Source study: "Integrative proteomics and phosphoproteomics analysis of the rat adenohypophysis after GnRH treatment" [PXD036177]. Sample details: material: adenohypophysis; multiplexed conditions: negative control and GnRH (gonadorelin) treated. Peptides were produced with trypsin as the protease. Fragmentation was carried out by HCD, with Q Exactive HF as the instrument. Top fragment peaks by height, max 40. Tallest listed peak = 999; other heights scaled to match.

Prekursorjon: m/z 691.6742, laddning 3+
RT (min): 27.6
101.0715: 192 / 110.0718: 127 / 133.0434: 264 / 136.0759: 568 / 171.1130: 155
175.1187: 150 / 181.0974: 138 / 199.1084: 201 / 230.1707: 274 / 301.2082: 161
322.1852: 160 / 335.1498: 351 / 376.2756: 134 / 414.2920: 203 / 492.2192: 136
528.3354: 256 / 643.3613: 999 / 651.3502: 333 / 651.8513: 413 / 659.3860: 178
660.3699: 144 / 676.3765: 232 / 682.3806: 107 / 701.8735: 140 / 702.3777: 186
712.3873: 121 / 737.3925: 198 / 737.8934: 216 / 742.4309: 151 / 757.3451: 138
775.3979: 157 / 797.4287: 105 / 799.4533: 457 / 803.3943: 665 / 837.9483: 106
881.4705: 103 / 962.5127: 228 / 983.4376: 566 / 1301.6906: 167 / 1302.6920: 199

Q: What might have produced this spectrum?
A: [TMT6plex]-EIGNVGYQPEGHLDC[Carbamidomethyl]R
Reliability: 99%
Could also be: none

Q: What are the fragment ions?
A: y1 (175.1187); y2 (335.1498); y6 (757.3451); y8 (983.4376); y8²⁺ (492.2192); b4 (643.3613); b5 (742.4309); b6 (799.4533); b7 (962.5127); Q immonium (101.0715); H immonium (110.0718); C(cam) immonium (133.0434); Y immonium (136.0759); whole tag (230.1707)